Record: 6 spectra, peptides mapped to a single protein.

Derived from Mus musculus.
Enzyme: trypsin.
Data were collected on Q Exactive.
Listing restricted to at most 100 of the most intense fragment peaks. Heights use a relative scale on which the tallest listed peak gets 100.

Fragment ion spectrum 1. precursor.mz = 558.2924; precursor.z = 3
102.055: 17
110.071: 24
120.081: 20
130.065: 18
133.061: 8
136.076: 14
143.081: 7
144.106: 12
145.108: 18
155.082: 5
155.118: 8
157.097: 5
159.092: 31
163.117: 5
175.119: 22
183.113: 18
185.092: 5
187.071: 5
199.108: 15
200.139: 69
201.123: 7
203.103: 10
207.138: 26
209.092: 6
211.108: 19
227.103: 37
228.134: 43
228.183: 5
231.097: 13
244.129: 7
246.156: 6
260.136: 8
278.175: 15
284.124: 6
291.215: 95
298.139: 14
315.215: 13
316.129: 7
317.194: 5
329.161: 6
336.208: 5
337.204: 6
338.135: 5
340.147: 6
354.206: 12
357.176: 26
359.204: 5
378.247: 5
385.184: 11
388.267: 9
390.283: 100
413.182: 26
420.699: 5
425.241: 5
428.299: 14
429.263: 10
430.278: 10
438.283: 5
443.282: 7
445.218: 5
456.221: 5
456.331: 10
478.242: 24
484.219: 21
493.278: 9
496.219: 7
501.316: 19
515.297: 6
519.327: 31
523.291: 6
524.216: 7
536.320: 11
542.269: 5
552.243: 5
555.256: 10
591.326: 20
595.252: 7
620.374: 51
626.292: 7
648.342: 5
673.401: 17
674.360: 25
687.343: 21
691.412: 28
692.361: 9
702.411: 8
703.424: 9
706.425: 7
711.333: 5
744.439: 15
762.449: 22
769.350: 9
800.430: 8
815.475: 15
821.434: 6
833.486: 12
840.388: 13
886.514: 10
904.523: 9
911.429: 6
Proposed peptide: NLEPEWAAAATEVK[+144.1021] - 99%
What each peak is: {"y1": 291.215, "y2": 390.283, "y3": 519.327, "y4": 620.374, "y5": 691.412, "y6": 762.449, "y7": 833.486, "y8": 904.523, "b2": 228.134, "b3": 357.176, "b6": 769.350, "b7": 840.388, "b8": 911.429, "y3-H2O": 501.316, "y5-H2O": 673.401, "y5-H2O^2+": 337.204, "y6-H2O": 744.439, "y7-H2O": 815.475, "y8-H2O": 886.514, "b2-NH3": 211.108, "b3-NH3": 340.147, "a2": 200.139, "internal-AA": 143.081, "internal-EP-CO": 199.108, "internal-TE-CO": 203.103, "internal-EP-H2O": 209.092, "internal-EP": 227.103, "internal-TE": 231.097, "internal-AAT": 244.129, "internal-EW": 316.129, "internal-WAA": 329.161, "internal-PEW": 413.182, "internal-PEWA": 484.219, "internal-PEWAA": 555.256, "internal-PEWAAA": 626.292, "E immonium": 102.055, "W immonium": 159.092, "whole tag": 145.108}

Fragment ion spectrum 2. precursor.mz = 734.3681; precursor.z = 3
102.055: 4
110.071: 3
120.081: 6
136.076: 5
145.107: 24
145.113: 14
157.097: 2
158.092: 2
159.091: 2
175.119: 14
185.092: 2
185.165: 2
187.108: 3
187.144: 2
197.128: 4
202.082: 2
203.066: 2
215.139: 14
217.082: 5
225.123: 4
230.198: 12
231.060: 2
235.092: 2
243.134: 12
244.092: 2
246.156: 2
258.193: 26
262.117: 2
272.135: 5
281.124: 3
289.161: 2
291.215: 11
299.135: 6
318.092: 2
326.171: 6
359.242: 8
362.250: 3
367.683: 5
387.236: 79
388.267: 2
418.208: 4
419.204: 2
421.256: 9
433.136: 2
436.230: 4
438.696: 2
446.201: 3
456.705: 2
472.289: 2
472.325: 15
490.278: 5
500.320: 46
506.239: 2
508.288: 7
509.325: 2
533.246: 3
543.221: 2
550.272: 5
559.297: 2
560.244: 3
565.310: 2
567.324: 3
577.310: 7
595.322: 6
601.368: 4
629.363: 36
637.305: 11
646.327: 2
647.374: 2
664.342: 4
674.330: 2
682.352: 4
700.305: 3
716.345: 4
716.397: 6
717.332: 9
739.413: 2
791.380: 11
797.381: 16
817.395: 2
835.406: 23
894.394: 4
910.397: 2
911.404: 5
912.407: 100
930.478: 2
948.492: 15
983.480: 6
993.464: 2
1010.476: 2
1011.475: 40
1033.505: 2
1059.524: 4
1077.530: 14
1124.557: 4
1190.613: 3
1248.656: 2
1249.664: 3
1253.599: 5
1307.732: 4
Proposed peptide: [+144.1021]-LYSSSDDVIELTPSNFNR - 99%
What each peak is: {"y1": 175.119, "y2": 289.161, "y3": 436.230, "y4": 550.272, "y5": 637.305, "y6^2+": 367.683, "y7": 835.406, "y7^2+": 418.208, "y8": 948.492, "y9": 1077.530, "y10": 1190.613, "b1": 258.193, "b2": 421.256, "b3": 508.288, "b4": 595.322, "b5": 682.352, "b6": 797.381, "b7": 912.407, "b8": 1011.475, "b9": 1124.557, "b10": 1253.599, "y1-NH3": 158.092, "y2-NH3": 272.135, "y3-NH3": 419.204, "y4-NH3": 533.246, "y6-H2O": 716.345, "y6-NH3": 717.332, "y7-H2O": 817.395, "y8-H2O": 930.478, "y9-H2O": 1059.524, "b3-H2O": 490.278, "b4-H2O": 577.310, "b5-H2O": 664.342, "b7-H2O": 894.394, "b8-H2O": 993.464, "a1": 230.198, "a4": 567.324, "a8": 983.480, "internal-PS-CO": 157.097, "internal-PS": 185.092, "internal-LT-CO": 187.144, "internal-LT-H2O": 197.128, "internal-SN": 202.082, "internal-SD": 203.066, "internal-LT": 215.139, "internal-IE-H2O": 225.123, "internal-DD": 231.060, "internal-IE": 243.134, "internal-NF": 262.117, "internal-PSN-H2O": 281.124, "internal-PSN": 299.135, "internal-SDD": 318.092, "internal-PSNF": 446.201, "internal-PSNFN": 560.244, "E immonium": 102.055, "F immonium": 120.081, "Y immonium": 136.076}

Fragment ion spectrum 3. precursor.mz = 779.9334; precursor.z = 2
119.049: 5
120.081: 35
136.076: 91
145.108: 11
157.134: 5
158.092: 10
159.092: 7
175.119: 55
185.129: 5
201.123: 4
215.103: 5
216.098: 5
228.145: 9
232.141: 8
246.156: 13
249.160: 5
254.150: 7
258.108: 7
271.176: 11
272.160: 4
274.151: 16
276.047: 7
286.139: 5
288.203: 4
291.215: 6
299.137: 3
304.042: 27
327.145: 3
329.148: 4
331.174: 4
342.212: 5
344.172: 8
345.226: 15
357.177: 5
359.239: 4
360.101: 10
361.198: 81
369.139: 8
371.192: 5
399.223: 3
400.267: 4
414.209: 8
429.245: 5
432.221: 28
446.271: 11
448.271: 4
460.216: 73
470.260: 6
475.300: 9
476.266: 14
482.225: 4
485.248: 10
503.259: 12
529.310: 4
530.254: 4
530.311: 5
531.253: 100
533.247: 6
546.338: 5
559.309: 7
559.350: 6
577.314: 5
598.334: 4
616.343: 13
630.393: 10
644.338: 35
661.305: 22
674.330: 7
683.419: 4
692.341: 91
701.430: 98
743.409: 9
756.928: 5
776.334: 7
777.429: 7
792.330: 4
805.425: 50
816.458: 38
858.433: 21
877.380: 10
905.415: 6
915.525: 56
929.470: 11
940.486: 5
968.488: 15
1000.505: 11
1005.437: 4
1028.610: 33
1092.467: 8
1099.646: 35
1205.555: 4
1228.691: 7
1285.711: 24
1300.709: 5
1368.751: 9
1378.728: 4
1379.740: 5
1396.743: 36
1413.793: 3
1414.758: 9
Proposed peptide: [+144.1021]-T[+27.9949]GEAIVDAALSALR - 90%
What each peak is: {"y1": 175.119, "y2": 288.203, "y3": 359.239, "y4": 446.271, "y6": 630.393, "y7": 701.430, "y8": 816.458, "y9": 915.525, "y10": 1028.610, "y11": 1099.646, "y12": 1228.691, "y13": 1285.711, "b1": 274.151, "b2": 331.174, "b3": 460.216, "b4": 531.253, "b5": 644.338, "b6": 743.409, "b7": 858.433, "b8": 929.470, "b9": 1000.505, "y1-NH3": 158.092, "y2-NH3": 271.176, "y3-NH3": 342.212, "y4-NH3": 429.245, "y7-H2O": 683.419, "a1": 246.156, "a3": 432.221, "a4": 503.259, "a5": 616.343, "internal-AI-CO": 157.134, "internal-AI": 185.129, "internal-LS": 201.123, "internal-VD": 215.103, "internal-ALS-H2O": 254.150, "internal-GEA": 258.108, "internal-ALS": 272.160, "internal-VDA": 286.139, "internal-VDAA": 357.177, "internal-GEAI": 371.192, "internal-AIVD": 399.223, "whole tag": 145.108}

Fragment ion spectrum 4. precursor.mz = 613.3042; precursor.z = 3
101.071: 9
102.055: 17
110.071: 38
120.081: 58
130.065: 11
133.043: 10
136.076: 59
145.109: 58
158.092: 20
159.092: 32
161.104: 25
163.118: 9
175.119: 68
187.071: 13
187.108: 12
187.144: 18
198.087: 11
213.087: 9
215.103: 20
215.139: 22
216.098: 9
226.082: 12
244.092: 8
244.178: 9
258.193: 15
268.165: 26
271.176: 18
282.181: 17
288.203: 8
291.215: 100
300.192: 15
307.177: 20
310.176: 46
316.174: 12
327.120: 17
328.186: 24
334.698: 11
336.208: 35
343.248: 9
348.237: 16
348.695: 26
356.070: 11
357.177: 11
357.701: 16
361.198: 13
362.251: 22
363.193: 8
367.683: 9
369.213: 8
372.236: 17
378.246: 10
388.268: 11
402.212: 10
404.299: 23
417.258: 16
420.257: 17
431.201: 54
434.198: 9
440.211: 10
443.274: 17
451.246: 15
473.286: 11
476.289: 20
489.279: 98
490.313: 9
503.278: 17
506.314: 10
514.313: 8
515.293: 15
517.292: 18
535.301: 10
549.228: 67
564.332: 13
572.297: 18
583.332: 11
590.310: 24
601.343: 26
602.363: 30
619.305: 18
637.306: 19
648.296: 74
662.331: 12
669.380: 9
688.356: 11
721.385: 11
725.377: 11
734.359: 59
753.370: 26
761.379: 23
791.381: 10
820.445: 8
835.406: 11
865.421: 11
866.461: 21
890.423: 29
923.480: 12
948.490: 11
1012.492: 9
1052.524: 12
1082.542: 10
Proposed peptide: [+144.1021]-SSDDVIELTPSNFNR - 99%
What each peak is: {"y1": 175.119, "y5": 637.306, "y6": 734.359, "y6^2+": 367.683, "y7": 835.406, "y8": 948.490, "b3": 434.198, "b4": 549.228, "b5": 648.296, "b6": 761.379, "b7": 890.423, "y1-NH3": 158.092, "internal-DVI": 328.186, "E immonium": 102.055, "F immonium": 120.081, "whole tag": 145.109}

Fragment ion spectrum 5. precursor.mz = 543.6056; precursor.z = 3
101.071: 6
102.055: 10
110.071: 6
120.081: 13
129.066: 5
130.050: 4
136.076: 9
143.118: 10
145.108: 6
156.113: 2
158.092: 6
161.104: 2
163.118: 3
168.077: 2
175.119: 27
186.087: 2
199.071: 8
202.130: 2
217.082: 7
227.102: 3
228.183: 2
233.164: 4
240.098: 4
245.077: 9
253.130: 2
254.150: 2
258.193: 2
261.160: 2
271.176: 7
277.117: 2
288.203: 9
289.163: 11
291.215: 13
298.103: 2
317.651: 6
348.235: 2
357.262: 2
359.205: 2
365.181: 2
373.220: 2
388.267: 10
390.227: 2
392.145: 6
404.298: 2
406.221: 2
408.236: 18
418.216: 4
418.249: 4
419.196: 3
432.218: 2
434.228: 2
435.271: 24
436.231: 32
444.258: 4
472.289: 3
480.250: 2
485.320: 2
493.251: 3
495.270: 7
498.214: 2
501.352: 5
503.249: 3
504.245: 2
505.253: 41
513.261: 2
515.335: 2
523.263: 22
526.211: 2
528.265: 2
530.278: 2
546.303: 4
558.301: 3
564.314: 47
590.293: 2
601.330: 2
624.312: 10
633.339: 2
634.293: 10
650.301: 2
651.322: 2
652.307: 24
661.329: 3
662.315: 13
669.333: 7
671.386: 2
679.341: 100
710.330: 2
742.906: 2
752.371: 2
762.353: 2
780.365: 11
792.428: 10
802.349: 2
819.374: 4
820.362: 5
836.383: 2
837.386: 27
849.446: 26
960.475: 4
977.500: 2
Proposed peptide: [+144.1021]-GSFSEQGIN[+0.9840]EFLR - 99%
What each peak is: {"y1": 175.119, "y2": 288.203, "y3": 435.271, "y4": 564.314, "y5": 679.341, "y6": 792.428, "y7": 849.446, "y8": 977.500, "b1": 202.130, "b2": 289.163, "b3": 436.231, "b4": 523.263, "b5": 652.307, "b6": 780.365, "b7": 837.386, "y1-NH3": 158.092, "y2-NH3": 271.176, "y3-NH3": 418.249, "y4-H2O": 546.303, "y5-H2O": 661.329, "y5-NH3": 662.315, "y8-NH3": 960.475, "y8-H2O^2+": 480.250, "b3-H2O": 418.216, "b4-H2O": 505.253, "b5-H2O": 634.293, "b6-H2O": 762.353, "b7-H2O": 819.374, "b7-NH3": 820.362, "a3": 408.236, "a4": 495.270, "a5": 624.312, "a6": 752.371, "internal-QG": 186.087, "internal-SE-H2O": 199.071, "internal-SE": 217.082, "internal-FL-CO": 233.164, "internal-N[+0.9840]E": 245.077, "internal-FL": 261.160, "internal-EF": 277.117, "internal-N[+0.9840]EF": 392.145, "Q immonium": 101.071, "E immonium": 102.055, "F immonium": 120.081, "whole tag": 145.108}

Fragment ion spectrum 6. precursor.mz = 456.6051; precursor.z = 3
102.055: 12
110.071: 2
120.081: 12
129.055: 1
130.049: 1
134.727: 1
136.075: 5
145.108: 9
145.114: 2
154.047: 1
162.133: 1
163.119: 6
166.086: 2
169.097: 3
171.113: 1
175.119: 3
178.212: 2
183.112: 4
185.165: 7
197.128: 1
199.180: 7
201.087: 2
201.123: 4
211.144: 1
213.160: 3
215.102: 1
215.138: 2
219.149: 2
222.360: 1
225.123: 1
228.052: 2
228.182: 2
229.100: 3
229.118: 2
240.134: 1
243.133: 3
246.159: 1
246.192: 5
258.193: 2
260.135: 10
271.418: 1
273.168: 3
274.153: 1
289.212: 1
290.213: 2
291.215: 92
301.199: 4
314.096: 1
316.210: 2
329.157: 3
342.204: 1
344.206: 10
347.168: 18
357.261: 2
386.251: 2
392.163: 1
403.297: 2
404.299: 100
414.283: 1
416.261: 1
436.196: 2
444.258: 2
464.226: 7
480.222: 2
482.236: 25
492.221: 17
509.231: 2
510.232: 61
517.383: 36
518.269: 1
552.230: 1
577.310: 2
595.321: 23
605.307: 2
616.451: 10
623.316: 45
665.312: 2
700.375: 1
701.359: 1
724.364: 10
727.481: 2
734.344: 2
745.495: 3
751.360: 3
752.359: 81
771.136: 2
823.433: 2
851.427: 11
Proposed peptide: [+144.1021]-N[+0.9840]SYLEVLLK[+144.1021] - 99%
What each peak is: {"y1": 291.215, "y2": 404.299, "y3": 517.383, "y4": 616.451, "y5": 745.495, "b1": 260.135, "b2": 347.168, "b3": 510.232, "b4": 623.316, "b5": 752.359, "b6": 851.427, "y5-H2O": 727.481, "b2-H2O": 329.157, "b3-H2O": 492.221, "b4-H2O": 605.307, "b5-H2O": 734.344, "a3": 482.236, "a4": 595.321, "a5": 724.364, "a6": 823.433, "internal-VL-CO": 185.165, "internal-EV-CO": 201.123, "internal-VL": 213.160, "internal-LE-CO": 215.138, "internal-LE-H2O": 225.123, "internal-EV": 229.118, "internal-LE": 243.133, "internal-LEV": 342.204, "E immonium": 102.055, "Y immonium": 136.075, "whole tag": 145.108}

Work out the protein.
Protein disulfide-isomerase A6 (Pdia6, Q922R8).

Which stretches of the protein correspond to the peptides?
LYSSSDDVIELTPSNFNR (20-37), SSDDVIELTPSNFNR (23-37), TGEAIVDAALSALR (119-132), NLEPEWAAAATEVK (195-208), NSYLEVLLK (314-322), GSFSEQGINEFLR (374-386).

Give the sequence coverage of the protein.
Covered residues: 68/440 (15%).